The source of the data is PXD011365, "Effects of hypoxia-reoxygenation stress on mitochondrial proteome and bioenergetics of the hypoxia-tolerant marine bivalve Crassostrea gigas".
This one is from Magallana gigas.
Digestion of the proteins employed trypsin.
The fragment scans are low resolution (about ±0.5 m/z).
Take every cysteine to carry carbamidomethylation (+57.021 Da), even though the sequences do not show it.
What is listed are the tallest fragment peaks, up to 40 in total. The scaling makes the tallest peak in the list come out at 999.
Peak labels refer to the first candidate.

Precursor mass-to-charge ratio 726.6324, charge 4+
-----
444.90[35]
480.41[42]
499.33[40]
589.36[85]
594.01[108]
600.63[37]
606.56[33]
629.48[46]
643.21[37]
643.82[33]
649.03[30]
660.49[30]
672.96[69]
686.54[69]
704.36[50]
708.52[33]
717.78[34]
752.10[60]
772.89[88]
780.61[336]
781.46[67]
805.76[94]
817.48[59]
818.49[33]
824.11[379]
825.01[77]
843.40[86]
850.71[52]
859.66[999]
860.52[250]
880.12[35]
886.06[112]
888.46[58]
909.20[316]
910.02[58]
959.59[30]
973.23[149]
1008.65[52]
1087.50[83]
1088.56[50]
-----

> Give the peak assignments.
{"752.10": "y12++", "824.11": "y14++", "859.66": "y15++", "909.20": "y16++", "973.23": "y17++", "1008.65": "y18++", "772.89": "y21+++", "805.76": "y22+++", "843.40": "y23+++", "886.06": "y24+++", "589.36": "b5", "704.36": "b6", "817.48": "b7", "888.46": "b8", "959.59": "b9", "1087.50": "b10", "594.01": "b11++", "780.61": "y6 or y13++", "818.49": "b7 isotope", "1088.56": "b10 isotope"}

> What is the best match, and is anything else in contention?
FTQLVDIAAQVASGMGYLEENKLIHR (0.99)